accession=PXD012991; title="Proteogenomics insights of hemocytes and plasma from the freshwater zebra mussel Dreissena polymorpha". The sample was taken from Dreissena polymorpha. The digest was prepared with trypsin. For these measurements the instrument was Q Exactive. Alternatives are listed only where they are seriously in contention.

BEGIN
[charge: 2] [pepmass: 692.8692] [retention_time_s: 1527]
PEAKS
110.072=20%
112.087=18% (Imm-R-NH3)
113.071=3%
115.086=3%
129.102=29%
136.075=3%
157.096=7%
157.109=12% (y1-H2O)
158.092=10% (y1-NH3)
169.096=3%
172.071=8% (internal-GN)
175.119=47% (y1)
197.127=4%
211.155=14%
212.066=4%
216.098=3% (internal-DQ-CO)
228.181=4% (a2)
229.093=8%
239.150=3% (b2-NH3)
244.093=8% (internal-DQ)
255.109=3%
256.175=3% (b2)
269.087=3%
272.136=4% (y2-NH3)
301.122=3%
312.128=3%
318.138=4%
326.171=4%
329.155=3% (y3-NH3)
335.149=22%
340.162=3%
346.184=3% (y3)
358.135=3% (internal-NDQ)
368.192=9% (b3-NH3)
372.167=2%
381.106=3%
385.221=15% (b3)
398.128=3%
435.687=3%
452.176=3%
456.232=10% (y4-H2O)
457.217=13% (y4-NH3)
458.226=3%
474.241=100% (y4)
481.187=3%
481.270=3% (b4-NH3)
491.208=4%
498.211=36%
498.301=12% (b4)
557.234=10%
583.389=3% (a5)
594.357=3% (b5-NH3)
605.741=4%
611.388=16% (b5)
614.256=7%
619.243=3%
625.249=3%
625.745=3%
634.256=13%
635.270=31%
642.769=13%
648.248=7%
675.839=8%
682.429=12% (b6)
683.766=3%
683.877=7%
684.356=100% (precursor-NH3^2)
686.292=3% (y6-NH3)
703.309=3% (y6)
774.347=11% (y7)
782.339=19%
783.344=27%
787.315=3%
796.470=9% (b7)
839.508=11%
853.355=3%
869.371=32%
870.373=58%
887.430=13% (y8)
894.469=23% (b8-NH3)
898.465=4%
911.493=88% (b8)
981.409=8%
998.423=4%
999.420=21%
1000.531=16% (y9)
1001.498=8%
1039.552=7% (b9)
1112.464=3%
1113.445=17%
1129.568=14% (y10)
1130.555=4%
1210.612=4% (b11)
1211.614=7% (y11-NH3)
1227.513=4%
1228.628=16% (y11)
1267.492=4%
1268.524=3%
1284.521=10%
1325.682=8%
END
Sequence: RVEIIANDQGNR - secure, 99%
Mods: none
Theoretical neutral mass: 1383.7219 Da
Intensity explained: 53%
Order not shown by the fragments: G10-N11
Further peaks fit a co-eluting peptide: VGNNESFHYC[Carbamidomethyl]R [z=2] - b2 157.096; y2 335.149; y3 498.211; y4 635.270; y5 782.339; y6 869.371; y8 1112.464